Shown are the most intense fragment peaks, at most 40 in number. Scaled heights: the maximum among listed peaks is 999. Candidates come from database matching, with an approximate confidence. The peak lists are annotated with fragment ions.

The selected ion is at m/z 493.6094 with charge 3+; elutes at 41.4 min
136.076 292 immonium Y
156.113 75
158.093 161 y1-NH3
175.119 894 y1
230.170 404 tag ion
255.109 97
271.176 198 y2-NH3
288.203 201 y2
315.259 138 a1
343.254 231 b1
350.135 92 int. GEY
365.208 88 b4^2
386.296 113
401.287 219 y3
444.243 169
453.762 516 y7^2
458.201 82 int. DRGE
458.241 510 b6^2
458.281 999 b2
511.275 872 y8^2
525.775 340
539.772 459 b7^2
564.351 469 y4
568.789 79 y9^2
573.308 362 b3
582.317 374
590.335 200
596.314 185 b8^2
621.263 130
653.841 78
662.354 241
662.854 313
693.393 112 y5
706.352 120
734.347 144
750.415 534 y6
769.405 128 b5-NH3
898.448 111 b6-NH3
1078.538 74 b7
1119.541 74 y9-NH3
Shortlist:
  (+229.16)-LDDRGEYIIR (near certain)
Molecular formula: C62[13C]4H108N17[15N]O20
Theoretical neutral mass: 1477.8092 Da
Matched intensity: 78%
Cleavages seen: 9 of 9
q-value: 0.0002
Organism: Drosophila melanogaster
Order not fixed by the main ion series: none

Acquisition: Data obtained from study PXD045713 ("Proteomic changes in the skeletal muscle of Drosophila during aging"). Source species: Drosophila melanogaster. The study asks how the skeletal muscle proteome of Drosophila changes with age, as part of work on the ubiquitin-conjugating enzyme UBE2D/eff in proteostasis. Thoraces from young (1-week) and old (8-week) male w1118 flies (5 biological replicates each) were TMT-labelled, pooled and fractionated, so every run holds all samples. Sample details: run type: fraction series; strain: w1118; material: thorax (skeletal muscle), male; mixed conditions: age 1 week and 8 weeks; fraction: 11. Digestion of the proteins employed trypsin. Run on Orbitrap Fusion, fragmented with HCD.